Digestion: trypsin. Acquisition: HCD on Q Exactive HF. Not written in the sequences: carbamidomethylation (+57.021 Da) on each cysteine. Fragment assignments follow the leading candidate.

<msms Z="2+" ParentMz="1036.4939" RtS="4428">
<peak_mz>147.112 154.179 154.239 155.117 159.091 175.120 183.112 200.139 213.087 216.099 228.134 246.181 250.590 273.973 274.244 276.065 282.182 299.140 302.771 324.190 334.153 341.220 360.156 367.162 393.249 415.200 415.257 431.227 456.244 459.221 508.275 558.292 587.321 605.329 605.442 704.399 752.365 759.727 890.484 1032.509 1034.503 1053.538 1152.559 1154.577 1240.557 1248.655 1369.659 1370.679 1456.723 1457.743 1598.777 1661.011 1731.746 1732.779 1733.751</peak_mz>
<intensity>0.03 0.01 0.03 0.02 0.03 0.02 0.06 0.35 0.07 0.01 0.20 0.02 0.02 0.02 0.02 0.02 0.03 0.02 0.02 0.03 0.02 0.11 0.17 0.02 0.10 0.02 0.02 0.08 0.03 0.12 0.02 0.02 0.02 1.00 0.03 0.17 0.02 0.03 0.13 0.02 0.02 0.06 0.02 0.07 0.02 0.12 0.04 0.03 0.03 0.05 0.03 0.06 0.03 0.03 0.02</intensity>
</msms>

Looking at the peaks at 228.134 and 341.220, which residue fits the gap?
They sit 113.086 apart, and that matches leucine or isoleucine (L/I) (residue mass 113.084).

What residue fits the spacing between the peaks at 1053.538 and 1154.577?
The gap comes to 101.039. The residue that fits is threonine (T), residue mass 101.048.

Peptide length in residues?
17 residues long.

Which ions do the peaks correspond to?
605.329 (y5), 200.139 (a2), 228.134 (b2), 704.399 (y6), 360.156 (int PDF), 890.484 (y7), 459.221 (int VPDF), 341.220 (b3), 393.249 (y3), 1154.577 (y9), 213.087 (int PD), 1053.538 (y8), 1369.659 (y11), 1731.746 (y14), 324.190 (b3-NH3), 147.112 (y1), 456.244 (b4), 159.091 (immonium W), 1456.723 (y12), 587.321 (y5-H2O), 246.181 (y2), 276.065 (int DC), 508.275 (y4), 216.099 (int SQ)

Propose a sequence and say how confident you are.
NLLDCSSQTYWVPDFVK (very high)

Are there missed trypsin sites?
Missed cleavages: none.

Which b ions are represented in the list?
b2, b3 and b4.